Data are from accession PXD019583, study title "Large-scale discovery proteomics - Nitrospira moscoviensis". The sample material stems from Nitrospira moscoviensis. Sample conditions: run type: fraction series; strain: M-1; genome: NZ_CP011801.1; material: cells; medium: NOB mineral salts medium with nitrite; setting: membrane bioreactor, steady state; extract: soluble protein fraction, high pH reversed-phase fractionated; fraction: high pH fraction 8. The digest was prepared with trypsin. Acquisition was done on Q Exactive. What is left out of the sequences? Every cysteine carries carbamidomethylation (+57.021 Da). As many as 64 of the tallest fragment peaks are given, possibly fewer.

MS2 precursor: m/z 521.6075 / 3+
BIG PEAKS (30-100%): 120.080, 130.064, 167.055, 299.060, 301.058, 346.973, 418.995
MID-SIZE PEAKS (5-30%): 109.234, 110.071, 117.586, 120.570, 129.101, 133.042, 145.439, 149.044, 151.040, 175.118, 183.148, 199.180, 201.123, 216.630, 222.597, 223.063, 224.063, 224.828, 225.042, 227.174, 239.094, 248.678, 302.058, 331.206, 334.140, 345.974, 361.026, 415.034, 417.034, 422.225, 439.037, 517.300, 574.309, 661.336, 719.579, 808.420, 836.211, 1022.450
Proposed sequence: LLLSPACFSGWGVR, good
PTMs: only the fixed ones
Chemical formula: C72H111N19O18S
Calculated mass: 1561.8075 Da
Mass error: -4.4 ppm
Share of listed intensity explained: 21%
Bond coverage: 5 of 13
From protein: Putative Amylo-alpha-1,6-glucosidase (NITMOv2_2514, A0A0K2GEB6)
Location: 545-558
Observed mass: 1561.801 Da
Order taken from the database: L3-F8, G10-W11, G12-V13
Interpreted peaks:
mz,ion
120.080,Imm-F
199.180,a2
661.336,y6
175.118,y1
331.206,y3
574.309,y5
133.042,Imm-C(cam)
227.174,b2
1022.450,y9-NH3